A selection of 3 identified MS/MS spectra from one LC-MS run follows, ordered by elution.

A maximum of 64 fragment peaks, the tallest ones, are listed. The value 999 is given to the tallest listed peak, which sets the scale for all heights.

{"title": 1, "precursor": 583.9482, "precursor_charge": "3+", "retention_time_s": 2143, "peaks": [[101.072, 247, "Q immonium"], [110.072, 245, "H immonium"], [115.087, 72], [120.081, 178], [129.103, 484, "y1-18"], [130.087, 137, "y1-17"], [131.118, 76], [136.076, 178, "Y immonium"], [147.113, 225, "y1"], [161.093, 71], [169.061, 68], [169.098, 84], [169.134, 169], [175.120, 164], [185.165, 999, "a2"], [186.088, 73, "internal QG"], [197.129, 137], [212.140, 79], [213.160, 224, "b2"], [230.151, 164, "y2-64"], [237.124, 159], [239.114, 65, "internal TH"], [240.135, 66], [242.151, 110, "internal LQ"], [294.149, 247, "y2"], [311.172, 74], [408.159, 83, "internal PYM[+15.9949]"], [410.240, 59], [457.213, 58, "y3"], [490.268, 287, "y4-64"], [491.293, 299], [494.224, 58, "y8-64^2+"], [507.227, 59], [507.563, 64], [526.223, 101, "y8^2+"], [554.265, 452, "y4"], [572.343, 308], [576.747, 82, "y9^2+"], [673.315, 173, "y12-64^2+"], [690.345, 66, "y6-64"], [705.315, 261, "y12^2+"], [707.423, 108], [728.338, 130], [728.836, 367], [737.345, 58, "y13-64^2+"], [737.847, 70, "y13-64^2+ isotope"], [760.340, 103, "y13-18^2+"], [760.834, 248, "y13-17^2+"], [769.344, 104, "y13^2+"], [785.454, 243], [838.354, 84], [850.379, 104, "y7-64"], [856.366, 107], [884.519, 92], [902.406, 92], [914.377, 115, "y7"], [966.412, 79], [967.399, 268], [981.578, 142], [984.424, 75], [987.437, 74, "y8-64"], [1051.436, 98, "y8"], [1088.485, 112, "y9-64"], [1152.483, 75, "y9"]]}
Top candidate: VLQGSITHC[+57.0215]AEPYM[+15.9949]K
Reliability: confident, 99%
Runners-up: -
Chemical formula: C75H120N20O24S2 | Protein: Dedicator of cytokinesis protein 9 (DOCK9, Q9BZ29) | Order not shown by the fragments: V1-L2, G4-I6, C9-E11

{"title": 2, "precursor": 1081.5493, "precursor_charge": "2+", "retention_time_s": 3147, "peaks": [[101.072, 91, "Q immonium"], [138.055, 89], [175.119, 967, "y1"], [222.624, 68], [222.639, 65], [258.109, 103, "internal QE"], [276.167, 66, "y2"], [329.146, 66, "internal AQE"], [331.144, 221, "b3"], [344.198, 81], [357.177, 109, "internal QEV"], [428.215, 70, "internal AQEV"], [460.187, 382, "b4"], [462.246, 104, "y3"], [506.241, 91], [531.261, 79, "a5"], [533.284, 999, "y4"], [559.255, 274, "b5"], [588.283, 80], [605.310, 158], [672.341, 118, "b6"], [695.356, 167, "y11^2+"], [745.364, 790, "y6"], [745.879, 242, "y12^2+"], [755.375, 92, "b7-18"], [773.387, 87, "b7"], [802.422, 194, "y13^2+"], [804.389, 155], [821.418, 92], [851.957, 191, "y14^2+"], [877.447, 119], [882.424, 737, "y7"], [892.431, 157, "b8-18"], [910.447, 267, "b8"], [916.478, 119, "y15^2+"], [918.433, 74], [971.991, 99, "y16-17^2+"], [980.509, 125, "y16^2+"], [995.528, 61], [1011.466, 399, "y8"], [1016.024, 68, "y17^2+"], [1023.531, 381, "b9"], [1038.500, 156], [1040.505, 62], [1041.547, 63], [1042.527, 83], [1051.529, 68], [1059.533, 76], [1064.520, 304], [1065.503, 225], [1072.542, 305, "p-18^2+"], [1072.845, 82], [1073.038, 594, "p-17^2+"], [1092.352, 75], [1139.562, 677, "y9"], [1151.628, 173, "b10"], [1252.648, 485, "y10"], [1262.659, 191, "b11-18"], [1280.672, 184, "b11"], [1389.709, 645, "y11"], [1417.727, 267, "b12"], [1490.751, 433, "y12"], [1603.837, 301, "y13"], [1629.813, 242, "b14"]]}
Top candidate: MAQEVLTHLKEHPDAWTR
Reliability: confident, 99%
Runners-up: -
Chemical formula: C95H148N28O28S | Protein: Exportin-1 (XPO1, O14980) | Order not shown by the fragments: P13-D14

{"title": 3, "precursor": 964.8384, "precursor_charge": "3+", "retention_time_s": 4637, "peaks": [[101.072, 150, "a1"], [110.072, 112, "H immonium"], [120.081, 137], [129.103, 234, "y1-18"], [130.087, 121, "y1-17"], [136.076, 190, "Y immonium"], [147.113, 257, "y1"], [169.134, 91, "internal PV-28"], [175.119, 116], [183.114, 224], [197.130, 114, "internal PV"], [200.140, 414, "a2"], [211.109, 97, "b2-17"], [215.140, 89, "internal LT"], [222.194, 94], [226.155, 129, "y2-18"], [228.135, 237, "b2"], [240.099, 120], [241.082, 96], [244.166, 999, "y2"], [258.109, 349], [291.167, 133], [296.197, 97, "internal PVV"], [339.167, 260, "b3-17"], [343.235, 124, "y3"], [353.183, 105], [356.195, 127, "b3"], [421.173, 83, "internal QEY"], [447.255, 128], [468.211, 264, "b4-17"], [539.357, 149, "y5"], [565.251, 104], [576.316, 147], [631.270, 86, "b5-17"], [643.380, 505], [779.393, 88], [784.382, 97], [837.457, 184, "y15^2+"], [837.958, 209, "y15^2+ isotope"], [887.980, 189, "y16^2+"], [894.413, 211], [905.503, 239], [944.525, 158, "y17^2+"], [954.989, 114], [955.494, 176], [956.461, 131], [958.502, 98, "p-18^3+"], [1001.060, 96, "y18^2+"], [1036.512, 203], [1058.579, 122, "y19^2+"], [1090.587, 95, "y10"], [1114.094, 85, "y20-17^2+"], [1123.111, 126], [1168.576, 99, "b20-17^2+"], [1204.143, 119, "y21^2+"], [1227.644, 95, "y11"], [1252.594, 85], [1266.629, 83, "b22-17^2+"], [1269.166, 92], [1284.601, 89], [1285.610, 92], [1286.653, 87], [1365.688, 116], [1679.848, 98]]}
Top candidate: QVQEYQDLLTPVLHHTTEGYPVVPK with an M+1 precursor
Reliability: fairly confident, 90%
Runners-up: -
Chemical formula: C132H203N33O40 | Protein: Phosphorylase b kinase regulatory subunit beta (PHKB, Q93100) | Order not shown by the fragments: Q1-V2, Y5-Q6, P11-H14, T16-Y20, P21-V22
Looks chimeric with: EQLAQAMFDHIPVGVGSK, charge 2, m/z 963.99; its peaks: 258.109 b2; 291.167 y3; 447.255 y5; 643.380 y7; 1284.601 b11; 1286.653 y12

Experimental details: The specimen is from Homo sapiens. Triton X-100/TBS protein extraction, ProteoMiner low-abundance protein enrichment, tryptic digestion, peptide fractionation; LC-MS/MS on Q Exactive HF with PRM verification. Proteolytic enzyme: trypsin. The peptide ions were fragmented by HCD.